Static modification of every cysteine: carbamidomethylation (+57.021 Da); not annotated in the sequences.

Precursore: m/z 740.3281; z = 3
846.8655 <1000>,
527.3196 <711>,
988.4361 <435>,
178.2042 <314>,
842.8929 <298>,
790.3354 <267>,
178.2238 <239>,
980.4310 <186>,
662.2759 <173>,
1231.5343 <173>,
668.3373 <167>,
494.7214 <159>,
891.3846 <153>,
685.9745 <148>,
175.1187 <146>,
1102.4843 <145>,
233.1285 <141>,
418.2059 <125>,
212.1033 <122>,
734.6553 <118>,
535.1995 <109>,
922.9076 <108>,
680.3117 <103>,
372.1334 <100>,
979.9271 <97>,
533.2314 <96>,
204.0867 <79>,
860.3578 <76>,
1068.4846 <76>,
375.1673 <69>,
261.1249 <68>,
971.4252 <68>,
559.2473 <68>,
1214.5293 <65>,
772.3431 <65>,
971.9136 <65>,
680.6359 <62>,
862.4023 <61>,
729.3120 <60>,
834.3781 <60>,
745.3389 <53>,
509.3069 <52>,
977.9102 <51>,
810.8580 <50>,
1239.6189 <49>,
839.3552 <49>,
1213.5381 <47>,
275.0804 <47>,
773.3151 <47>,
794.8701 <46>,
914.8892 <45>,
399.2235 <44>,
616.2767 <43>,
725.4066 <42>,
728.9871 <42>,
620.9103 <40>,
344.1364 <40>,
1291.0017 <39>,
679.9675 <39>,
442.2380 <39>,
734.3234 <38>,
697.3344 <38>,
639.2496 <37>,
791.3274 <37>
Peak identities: 175.1187: y1 +R, 418.2059: y3 +QD, 533.2314: y4 +D, 662.2759: y5 +E, 790.3354: y6 +Q, 891.3846: y7 +T, 494.7214: y8 2+ +P, 1102.4843: y9 +N, 680.3117: y11 2+ +KE, 842.8929: y14 2+ +PLD, 922.9076: y15 2+ +C, 979.9271: y16 2+ +N, 685.9745: y17 3+ +P, 261.1249: b2 +YP, 375.1673: b3 +N, 535.1995: b4 +C, 745.3389: b6 +PL, 860.3578: b7 +D, 559.2473: b9 2+ +KE, 1231.5343: b10 +N, 616.2767: b10 2+, 773.3151: y6-NH3, 729.3120: y12-NH3 2+, 834.3781: y14-NH3 2+, 971.4252: b8-NH3, 1213.5381: b10-H2O, 1214.5293: b10-NH3, 233.1285: a2, 734.3234: parent-H2O 3+, 734.6553: parent-NH3 3+, 212.1033: internal PN, 275.0804: internal NC, 372.1334: internal PNC, 980.4310: y16 2+ isotope
Best hit: YPNCPLDKENPTQEDQDR
Confidence: almost certain
Molecular formula: C91H139N27O36S; Calculated monoisotopic mass: 2217.9597 Da; Error: +1.3 ppm; Specificity: one end was not made by the enzyme; Order taken from the database: P5-L6, K8-E9, Q16-D17

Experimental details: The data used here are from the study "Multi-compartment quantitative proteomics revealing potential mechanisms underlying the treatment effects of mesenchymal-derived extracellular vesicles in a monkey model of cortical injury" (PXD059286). Sample origin: Macaca mulatta. The sample: material: depleted plasma; health: cortical injury of primary motor cortex; time: 14 days after injury (before second infusion). Cleaved with trypsin. Peptides were fragmented with HCD and the spectra were recorded on Orbitrap Fusion Lumos.